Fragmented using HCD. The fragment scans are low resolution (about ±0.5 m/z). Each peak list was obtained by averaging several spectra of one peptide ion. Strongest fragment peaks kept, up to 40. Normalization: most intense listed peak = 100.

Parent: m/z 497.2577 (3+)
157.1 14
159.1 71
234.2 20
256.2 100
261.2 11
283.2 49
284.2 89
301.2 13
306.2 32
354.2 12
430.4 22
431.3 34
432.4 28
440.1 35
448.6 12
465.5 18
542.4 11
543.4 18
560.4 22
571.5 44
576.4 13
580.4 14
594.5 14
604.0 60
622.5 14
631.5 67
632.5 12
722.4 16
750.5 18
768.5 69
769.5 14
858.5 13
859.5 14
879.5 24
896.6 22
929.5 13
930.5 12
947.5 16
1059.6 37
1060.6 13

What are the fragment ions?
432.4 y4 | 560.4 y5 +Q | 631.5 y6 +A | 768.5 y7 +H | 896.6 y8 +Q | 1059.6 y9 +Y | 354.2 y9+++ | 604.0 y10++ +F | 284.2 b2 +PW | 431.3 b3 +F | 594.5 b4 +Y | 722.4 b5 +Q | 859.5 b6 +H | 430.4 b6++ | 580.4 b9++ +AQT | 542.4 y5-H2O | 543.4 y5-NH3 | 750.5 y7-H2O | 879.5 y8-NH3 | 576.4 b4-H2O | 571.5 b9-H2O++ | 256.2 a2 | 159.1 Imm-W | 632.5 y6 isotope | 769.5 y7 isotope | 1060.6 y9 isotope

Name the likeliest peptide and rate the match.
PWFYQHAQTALK, probability 0.99

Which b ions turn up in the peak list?
b2, b3, b4, b5, b6 and b9.

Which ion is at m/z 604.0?
The annotation at m/z 604.0 is y10++, which stands for the last 10 residues (FYQHAQTALK), charge 2+.

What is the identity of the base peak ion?
The peak at m/z 256.2 is a2: the first 2 residues (PW), charge 1+, minus CO.